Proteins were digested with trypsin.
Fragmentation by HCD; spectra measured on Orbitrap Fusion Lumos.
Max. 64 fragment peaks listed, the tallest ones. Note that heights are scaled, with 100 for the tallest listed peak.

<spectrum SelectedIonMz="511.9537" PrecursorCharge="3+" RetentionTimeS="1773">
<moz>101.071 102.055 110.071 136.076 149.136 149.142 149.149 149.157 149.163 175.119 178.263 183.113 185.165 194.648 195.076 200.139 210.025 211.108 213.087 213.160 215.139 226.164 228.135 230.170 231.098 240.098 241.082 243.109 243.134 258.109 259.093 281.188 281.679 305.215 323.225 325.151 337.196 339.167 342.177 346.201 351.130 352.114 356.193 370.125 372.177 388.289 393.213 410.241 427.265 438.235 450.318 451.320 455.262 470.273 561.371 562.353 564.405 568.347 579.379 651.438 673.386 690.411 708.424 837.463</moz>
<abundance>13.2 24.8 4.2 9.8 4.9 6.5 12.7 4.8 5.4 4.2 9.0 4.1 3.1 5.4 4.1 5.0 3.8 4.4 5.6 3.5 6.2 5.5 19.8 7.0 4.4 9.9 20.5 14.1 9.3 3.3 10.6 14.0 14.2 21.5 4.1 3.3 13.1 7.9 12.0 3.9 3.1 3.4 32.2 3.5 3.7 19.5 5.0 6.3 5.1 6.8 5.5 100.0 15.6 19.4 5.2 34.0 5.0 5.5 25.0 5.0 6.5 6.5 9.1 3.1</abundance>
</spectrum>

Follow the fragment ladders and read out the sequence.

A neutral mass of 1532.839 Da follows from the precursor at m/z 511.9537 with charge 3+.

Start at 19.018 (water plus a proton) and follow the y series from the C-terminus:
y1 451.320: +432.302 = K(+304.21)
y2 579.379: +128.059 = Q
y3 708.424: +129.045 = E
y4 837.463: +129.039 = E
Intact peptide (MH+) less the final y ion: 696.38 = an unread stretch

b ions, from the N-terminus, starting at a proton (1.007):
b2 228.135: +227.128 = a gap that may be A + R, or L/I + N, or Q + V (this step gives no order)
b3 356.193: +128.058 = Q
b4 455.262: +99.069 = V
b5 568.347: +113.085 = L/I

Joining the ladders at b 568.347 and y 837.463: 129.04 = E

These singly charged ions give only part of the sequence: <gap 227.128>QVLEEEQK(tmtpro). L stands for leucine or isoleucine, which have the same mass.

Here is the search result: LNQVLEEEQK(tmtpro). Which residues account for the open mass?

LN weighs 227.127, for the gap of 227.128.
Calculated mass 1532.837 Da; observed 1532.839 Da.

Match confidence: 0.99
Ion assignments: {"451.320": "y1", "562.353": "y2-NH3", "356.193": "b3", "579.379": "y2", "102.055": "immonium E", "305.215": "whole tag", "241.082": "internal EE-H2O", "228.135": "b2", "455.262": "b4", "281.679": "y2-NH3^2", "243.109": "internal NQ", "101.071": "immonium Q", "342.177": "internal NQV", "259.093": "internal EE", "240.098": "internal EQ-H2O", "243.134": "internal LE", "708.424": "y3", "339.167": "b3-NH3", "438.235": "b4-NH3", "690.411": "y3-H2O", "215.139": "internal LE-CO", "568.347": "b5", "226.164": "y1^2", "561.371": "y2-H2O", "427.265": "a4", "200.139": "a2", "211.108": "b2-NH3", "231.098": "internal EE-CO", "346.201": "y3-NH3^2", "372.177": "internal LEE", "213.160": "internal VL", "258.109": "internal EQ", "185.165": "internal VL-CO", "837.463": "y4"}